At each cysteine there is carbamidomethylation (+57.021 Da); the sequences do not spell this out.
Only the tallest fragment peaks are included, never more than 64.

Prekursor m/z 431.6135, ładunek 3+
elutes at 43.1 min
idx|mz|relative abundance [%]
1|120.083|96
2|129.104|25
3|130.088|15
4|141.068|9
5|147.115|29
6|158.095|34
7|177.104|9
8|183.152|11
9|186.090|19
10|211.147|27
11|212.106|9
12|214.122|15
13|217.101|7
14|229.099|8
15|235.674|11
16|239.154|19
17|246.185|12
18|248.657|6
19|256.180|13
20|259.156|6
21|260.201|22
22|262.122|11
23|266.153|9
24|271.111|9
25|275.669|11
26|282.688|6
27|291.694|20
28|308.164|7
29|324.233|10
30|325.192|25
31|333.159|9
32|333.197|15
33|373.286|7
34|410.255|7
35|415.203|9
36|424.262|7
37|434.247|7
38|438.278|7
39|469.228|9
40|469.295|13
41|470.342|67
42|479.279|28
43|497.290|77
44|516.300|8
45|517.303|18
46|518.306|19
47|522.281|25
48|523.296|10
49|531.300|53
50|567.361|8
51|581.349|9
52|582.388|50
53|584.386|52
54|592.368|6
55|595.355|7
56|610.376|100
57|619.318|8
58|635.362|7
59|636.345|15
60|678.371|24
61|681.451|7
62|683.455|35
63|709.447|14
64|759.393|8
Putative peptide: VRPGSIVNPLIK, 0.99
Calculated monoisotopic mass: 1291.7976 Da
Error: +16.3 ppm
Explained intensity: 61%
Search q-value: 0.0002
Protein: Flotillin-like protein FloA (yqfA, A0A1D2LVS8)
Protein positions: 57-68
Protein's organism: Brochothrix thermosphacta
Interpreted peaks: 610.376 b6; 120.083 b2-NH3^2+; 497.290 b5; 470.342 y4; 584.386 y5; 683.455 y6; 147.115 y1; 479.279 b5-H2O; 211.147 int(PL); 129.104 y1-H2O; 325.192 int(NPL); 260.201 y2; 239.154 b2-NH3; 214.122 int(VN); 130.088 y1-NH3; 709.447 b7; 256.180 b2; 469.295 a5; 235.674 y4^2+; 183.152 int(PL-CO); 324.233 int(PLI); 212.106 int(NP); 567.361 y5-NH3; 438.278 int(NPLI); 681.451 a7; 424.262 int(IVNP); 373.286 y3; 410.255 b4; 592.368 b6-H2O
Probable co-eluting peptide: NAFPTWK/2 at m/z 432.23, with 186.090 b2; 333.159 b3; 333.197 y2; 434.247 y3; 531.300 y4; 678.371 y5

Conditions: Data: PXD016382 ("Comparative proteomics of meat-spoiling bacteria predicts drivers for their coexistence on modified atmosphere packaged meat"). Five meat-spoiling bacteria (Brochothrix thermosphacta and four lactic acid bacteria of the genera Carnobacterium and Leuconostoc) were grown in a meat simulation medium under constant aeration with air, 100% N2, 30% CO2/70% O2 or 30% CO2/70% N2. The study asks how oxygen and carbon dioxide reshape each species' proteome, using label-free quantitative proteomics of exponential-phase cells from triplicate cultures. Recorded for this sample: material: bacterial cells; medium: meat simulation medium; time: exponential growth phase. The protease used was trypsin. MS instrument: Q Exactive HF-X | fragmentation: HCD.